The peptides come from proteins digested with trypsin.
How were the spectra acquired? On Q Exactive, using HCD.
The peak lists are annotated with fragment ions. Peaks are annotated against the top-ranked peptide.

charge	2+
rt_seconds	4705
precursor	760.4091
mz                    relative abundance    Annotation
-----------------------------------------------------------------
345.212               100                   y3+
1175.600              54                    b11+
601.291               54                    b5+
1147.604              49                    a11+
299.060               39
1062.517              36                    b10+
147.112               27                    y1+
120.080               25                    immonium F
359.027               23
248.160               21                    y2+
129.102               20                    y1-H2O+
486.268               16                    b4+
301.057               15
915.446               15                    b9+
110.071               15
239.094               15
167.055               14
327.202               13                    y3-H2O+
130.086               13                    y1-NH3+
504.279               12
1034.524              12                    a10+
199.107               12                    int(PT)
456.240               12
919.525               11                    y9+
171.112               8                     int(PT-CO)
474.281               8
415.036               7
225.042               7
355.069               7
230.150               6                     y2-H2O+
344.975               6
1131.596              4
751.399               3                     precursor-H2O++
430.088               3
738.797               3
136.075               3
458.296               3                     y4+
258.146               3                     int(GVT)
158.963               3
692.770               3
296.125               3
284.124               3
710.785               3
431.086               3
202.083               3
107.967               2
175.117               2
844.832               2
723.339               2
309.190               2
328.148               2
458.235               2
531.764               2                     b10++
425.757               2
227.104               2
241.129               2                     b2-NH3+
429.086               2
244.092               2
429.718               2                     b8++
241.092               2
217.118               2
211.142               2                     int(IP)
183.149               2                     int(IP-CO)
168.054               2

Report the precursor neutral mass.
M = (m/z − 1.00728) × 2 = 1518.804 Da.

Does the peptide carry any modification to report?
Yes, the peptide has deamidation on N5.

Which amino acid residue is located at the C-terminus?
Lysine, written K.

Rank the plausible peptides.
TRLDN(+0.98)GVTGFIPTK [confident]

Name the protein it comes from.
Transcription elongation factor SPT6 (SUPT6H, Q7KZ85), residues 1230 to 1243.

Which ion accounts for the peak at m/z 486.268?
That's b4+ at m/z 486.268, in other words the first 4 residues (TRLD), charge 1+.

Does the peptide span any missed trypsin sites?
The sequence shows 1: after R2.

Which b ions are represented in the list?
b4, b5, b8, b9, b10 and b11.